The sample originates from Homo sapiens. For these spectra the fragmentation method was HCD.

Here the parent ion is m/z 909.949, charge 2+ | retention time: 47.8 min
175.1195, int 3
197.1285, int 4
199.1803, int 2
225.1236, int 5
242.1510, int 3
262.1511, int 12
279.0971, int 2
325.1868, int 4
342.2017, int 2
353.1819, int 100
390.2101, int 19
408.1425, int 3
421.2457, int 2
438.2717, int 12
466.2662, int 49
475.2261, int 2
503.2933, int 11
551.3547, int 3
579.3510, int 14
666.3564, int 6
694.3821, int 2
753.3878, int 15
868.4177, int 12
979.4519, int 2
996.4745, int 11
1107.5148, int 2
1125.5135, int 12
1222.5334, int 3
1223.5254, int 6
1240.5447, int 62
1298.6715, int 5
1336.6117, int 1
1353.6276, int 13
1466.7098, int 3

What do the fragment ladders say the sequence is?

Given a precursor m/z of 909.949 and a charge of 2+, the neutral mass equals 1817.883 Da.

We read the y series from the C-terminus, starting from water plus a proton (19.018):
y1 175.1195: +156.1017 = R
y2 262.1511: +87.0316 = S
y3 390.2101: +128.0590 = Q
y4 503.2933: +113.0832 = L/I
y5 666.3564: +163.0631 = Y
y6 753.3878: +87.0314 = S
y7 868.4177: +115.0299 = D
y8 996.4745: +128.0568 = Q
y9 1125.5135: +129.0390 = E
y10 1240.5447: +115.0312 = D
y11 1353.6276: +113.0829 = L/I
y12 1466.7098: +113.0822 = L/I
From: last y ion; to: whole peptide (MH+); difference: 352.18 = an unassigned stretch

b series | from N-terminus | start H+ (1.007):
b? 225.1236: +224.1163 = an unassigned stretch
b? 353.1819: +128.0583 = Q
b? 466.2662: +113.0843 = L/I
b? 579.3510: +113.0848 = L/I
b? 694.3821: +115.0311 = D

Putting the steps together: [gap 224.1163]QLLDEQDSYLQSR. This is not a full sequence. L stands for leucine or isoleucine, which have the same mass.

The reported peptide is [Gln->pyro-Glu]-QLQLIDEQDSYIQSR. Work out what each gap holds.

[Gln->pyro-Glu]-QL accounts for the 224.1163 gap (calc. 224.116).
The peptide's calculated mass is 1817.880 Da.

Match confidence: 99%
Explained peaks:
y1 175.1195
a2 197.1285
b2 225.1236
int. LQ 242.1510
y2 262.1511
a3 325.1868
int. LID 342.2017
b3 353.1819
y3 390.2101
a4 438.2717
b4 466.2662
y4 503.2933
a5 551.3547
b5 579.3510
y5 666.3564
b6 694.3821
y6 753.3878
y7 868.4177
y8-NH3 979.4519
y8 996.4745
y9-H2O 1107.5148
y9 1125.5135
y10-H2O 1222.5334
y10-NH3 1223.5254
y10 1240.5447
y11-NH3 1336.6117
y11 1353.6276
y12 1466.7098